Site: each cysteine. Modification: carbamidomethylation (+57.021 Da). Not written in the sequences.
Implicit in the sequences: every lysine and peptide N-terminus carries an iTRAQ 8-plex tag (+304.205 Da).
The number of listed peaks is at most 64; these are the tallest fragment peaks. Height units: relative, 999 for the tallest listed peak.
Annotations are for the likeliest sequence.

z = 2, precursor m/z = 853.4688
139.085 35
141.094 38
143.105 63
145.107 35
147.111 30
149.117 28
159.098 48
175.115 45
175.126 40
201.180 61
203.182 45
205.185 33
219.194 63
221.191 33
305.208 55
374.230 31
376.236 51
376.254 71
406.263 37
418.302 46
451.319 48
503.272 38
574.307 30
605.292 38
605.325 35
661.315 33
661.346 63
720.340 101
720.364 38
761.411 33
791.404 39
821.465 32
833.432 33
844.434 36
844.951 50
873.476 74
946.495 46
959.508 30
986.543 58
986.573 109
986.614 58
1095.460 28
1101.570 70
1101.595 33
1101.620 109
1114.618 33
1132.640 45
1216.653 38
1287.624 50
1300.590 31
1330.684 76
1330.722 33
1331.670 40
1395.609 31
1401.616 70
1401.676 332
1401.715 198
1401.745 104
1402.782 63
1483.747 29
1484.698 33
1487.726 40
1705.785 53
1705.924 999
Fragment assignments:
y1: 175.12
y4: 574.31
y5: 661.35
y8: 986.57
y9: 1101.60
y10: 1216.65
y11: 1330.68
b1: 376.25
b3: 605.33
b4: 720.34
b5: 833.43
b8-H2O: 1114.62
p-NH3^2: 844.95
p: 1705.92
Top hit: ANDDIIVSWVNR - almost certain, 99%
Molecular formula: C68[13C]7H120N21[15N]O23 | Calculated monoisotopic mass: 1704.9102 Da | Precursor mass error: +7.5 ppm | Explained intensity: 39% | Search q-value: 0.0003 | From protein: Plastin-3 (PLS3, A0ABI7VY50) | Organism: Felis catus | Stretches of unproven order: I6-V7, W9-N11

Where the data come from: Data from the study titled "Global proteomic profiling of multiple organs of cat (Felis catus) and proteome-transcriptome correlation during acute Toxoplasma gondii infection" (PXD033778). The analysed material came from Felis catus. Proteins were subjected to digestion with trypsin. The data come from TripleTOF 5600.